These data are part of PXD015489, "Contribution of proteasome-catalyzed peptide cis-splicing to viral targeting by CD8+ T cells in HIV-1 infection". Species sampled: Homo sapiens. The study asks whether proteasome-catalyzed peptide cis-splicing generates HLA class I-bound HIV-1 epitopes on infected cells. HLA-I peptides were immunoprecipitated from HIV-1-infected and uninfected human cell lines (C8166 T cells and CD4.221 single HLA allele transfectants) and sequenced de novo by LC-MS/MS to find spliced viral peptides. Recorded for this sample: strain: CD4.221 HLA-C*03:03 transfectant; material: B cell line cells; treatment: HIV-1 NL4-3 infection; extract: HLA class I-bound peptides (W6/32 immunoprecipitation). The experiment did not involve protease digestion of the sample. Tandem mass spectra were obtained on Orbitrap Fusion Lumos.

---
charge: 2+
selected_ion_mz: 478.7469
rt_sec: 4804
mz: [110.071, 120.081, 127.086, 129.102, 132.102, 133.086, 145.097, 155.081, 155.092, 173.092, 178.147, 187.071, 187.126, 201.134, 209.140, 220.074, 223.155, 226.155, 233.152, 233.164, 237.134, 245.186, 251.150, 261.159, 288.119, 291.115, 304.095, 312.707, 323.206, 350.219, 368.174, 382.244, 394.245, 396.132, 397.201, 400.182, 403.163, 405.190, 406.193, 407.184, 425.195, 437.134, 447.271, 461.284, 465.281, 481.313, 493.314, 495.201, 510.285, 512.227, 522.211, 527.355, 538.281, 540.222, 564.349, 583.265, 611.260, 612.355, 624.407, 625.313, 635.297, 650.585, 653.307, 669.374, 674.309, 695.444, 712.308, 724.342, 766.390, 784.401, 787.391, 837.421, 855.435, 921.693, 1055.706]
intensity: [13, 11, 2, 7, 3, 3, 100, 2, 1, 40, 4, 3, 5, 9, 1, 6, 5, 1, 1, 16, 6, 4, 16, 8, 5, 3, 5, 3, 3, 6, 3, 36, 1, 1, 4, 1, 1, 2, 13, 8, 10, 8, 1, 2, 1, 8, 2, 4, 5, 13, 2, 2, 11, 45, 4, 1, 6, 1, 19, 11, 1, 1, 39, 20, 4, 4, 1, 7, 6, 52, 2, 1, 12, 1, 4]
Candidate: TADGMVHLL (prob. 0.99)
Mods: none | Formula: C41H69N11O13S | Calculated mass: 955.4797 Da | Error: -0.5 ppm | Matched intensity: 54% | Bonds covered: 8 of 8 | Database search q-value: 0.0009 | Source protein: Acyl-coenzyme A diphosphatase NUDT19 (NUDT19, A8MXV4) | Residues: 298-306 | Protein's organism: Homo sapiens
Peak annotations: imm(H) at 110.071; y1 at 132.102; a2 at 145.097; b2-H2O at 155.081; b2 at 173.092; int. AD at 187.071; int. VH-CO at 209.140; int. HL-CO at 223.155; int. VH at 237.134; y2 at 245.186; int. HL at 251.150; b3 at 288.119; int. DGM at 304.095; int. VHL at 350.219; int. MVH at 368.174; y3 at 382.244; int. DGMV at 403.163; int. GMVH at 425.195; y4 at 481.313; y5 at 612.355; y6 at 669.374; b7 at 712.308; y7-H2O at 766.390; y7 at 784.401; y8-H2O at 837.421; y8 at 855.435